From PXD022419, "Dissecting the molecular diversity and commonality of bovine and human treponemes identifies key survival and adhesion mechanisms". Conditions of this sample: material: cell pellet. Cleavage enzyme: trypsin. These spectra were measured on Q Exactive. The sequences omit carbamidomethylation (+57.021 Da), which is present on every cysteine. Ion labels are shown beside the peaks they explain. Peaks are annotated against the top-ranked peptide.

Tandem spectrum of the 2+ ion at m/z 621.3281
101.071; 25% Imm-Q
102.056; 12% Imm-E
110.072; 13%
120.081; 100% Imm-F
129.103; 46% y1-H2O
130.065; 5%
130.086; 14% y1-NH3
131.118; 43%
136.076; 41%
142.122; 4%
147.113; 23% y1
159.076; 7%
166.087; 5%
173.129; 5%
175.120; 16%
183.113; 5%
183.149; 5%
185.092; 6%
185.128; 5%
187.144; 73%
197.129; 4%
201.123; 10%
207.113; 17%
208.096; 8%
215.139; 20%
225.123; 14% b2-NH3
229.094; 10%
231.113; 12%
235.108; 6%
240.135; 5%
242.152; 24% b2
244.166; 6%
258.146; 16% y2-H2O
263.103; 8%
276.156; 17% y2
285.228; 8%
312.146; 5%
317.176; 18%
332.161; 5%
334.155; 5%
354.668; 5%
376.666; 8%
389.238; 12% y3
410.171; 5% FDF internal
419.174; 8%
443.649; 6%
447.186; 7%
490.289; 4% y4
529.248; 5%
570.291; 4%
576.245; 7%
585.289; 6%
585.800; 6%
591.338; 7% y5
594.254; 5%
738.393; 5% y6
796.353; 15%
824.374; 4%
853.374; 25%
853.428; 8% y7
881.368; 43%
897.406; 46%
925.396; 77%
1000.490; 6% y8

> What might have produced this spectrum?
IQFDFTTIEK
Probability: 0.99